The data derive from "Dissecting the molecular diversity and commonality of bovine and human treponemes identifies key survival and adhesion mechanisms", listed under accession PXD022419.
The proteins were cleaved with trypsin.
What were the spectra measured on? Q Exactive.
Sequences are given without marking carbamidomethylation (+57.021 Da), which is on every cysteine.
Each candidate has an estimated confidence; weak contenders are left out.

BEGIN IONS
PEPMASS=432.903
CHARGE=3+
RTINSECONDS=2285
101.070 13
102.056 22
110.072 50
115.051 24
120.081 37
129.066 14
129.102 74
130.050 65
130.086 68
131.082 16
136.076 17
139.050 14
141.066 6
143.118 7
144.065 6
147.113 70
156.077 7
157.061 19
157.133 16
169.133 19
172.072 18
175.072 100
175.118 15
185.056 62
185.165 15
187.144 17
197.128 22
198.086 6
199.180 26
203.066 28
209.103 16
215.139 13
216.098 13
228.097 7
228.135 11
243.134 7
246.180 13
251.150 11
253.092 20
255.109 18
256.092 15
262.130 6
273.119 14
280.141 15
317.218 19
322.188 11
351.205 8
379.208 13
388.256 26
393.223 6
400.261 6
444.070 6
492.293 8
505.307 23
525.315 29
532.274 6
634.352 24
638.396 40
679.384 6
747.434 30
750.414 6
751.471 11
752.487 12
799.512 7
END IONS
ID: DSAGNTLLHAAVK [99%]
Monoisotopic mass: 1295.6834 Da; Backbone bonds with an ion: 8 of 12; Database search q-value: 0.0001; Order not fixed by the main ion series: D1-S2, A3-T6
Peak annotations: 110.072 is H immonium; 129.102 is y1-H2O; 130.086 is y1-NH3; 147.113 is y1; 175.072 is a2; 185.056 is b2-H2O; 198.086 is internal-SAG-H2O; 203.066 is b2; 216.098 is internal-SAG; 246.180 is y2; 255.109 is internal-GNT-H2O; 256.092 is b3-H2O; 273.119 is internal-GNT; 280.141 is internal-HAA; 317.218 is y3; 322.188 is internal-LHA; 379.208 is internal-HAAV; 388.256 is y4; 393.223 is internal-LHAA; 525.315 is y5; 638.396 is y6; 751.471 is y7